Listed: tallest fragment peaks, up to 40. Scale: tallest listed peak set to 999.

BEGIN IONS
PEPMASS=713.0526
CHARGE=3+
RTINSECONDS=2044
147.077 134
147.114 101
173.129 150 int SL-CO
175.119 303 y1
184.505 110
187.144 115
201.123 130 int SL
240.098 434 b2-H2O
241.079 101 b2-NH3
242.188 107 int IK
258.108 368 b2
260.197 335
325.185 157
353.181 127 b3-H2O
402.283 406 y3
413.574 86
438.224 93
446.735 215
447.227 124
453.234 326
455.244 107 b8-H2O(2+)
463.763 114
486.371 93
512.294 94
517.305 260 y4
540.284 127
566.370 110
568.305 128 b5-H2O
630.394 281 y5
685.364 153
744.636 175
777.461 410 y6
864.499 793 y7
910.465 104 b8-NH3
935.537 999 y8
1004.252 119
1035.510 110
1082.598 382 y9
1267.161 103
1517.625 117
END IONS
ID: EQIKSLNNQFASFIDKVR (prob. 99%)
Modifications: none
Formula: C95H153N27O29
Mass error: +1.5 ppm
Intensity explained: 64%
Backbone bonds with an ion: 9 of 17
Protein: Keratin, type II cytoskeletal 1 (KRT1, P04264)
Protein positions: 182-199
Observed mass: 2136.136 Da
Order not fixed by the main ion series: E1-Q2, I3-Q9, K16-V17

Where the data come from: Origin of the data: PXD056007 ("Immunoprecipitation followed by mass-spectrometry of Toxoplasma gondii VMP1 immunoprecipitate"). The sample material stems from Toxoplasma gondii RH. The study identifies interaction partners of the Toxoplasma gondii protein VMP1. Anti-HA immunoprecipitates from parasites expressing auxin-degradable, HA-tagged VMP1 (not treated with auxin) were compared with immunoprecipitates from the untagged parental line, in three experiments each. Recorded for this sample: strain: RH TIR1; material: tachyzoites grown in human foreskin fibroblasts; genotype: parental (RHTIR1); treatment: no auxin (IAA); time: 48 h post-infection; extract: anti-HA immunoprecipitate. Digestion enzyme: trypsin. The spectra come from Q Exactive HF, and fragmentation was by HCD.